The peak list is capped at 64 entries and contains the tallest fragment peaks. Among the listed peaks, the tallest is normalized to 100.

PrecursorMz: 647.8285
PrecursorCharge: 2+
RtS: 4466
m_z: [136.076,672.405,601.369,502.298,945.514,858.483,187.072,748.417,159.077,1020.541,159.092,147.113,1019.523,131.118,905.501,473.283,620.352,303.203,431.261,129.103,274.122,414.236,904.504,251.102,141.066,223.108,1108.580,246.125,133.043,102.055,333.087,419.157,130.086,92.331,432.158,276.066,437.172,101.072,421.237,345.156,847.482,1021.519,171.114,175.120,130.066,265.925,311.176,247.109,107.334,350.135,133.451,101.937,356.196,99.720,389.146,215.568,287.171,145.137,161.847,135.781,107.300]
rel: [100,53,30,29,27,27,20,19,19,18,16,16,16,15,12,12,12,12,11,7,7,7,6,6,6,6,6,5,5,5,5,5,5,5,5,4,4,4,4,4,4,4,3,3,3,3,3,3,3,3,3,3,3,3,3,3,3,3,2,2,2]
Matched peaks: [(147.113, "y1 +K"), (303.203, "y3 +GV"), (431.261, "y4 +Q"), (502.298, "y5 +A"), (601.369, "y6 +V"), (672.405, "y7 +A"), (858.483, "y8 +W"), (945.514, "y9 +S"), (1108.580, "y10 +Y"), (187.072, "b2 +GE"), (350.135, "b3 +Y"), (437.172, "b4 +S"), (129.103, "y1-18"), (130.086, "y1-17"), (414.236, "y4-17"), (421.237, "y8-17^2"), (419.157, "b4-18"), (159.077, "a2"), (171.114, "AV internal"), (223.108, "YS-28 internal"), (251.102, "YS internal"), (345.156, "SWA internal"), (356.196, "VAQG internal"), (101.072, "immonium Q"), (102.055, "immonium E"), (136.076, "immonium Y"), (159.092, "immonium W")]
Ranking:
#1 GEYSWAVAQGVK	99%
PTMs: none
Cleavages seen: 9 of 11
From protein: Lymphocyte antigen 75 (Ly75, Q60767)
Position in protein: 567-578
Protein's organism: Mus musculus
Precursor neutral mass: 1293.642 Da
Order not fixed by the main ion series: G1-E2, G10-V11
Further peaks fit a co-eluting peptide: IC[Carbamidomethyl]DGVQFGAGIR, charge 2, m/z 646.83; its peaks: y1 175.120, b2 274.122, y5 473.283, y6 620.352, y8 847.482, y9 904.504, y10 1019.523

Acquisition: The material is from Mus musculus. Sample details: strain: F9; tumor type: teratocarcinoma; extract: membrane-enriched fraction. enzyme=trypsin. Instrument: Q Exactive (fragmentation by HCD).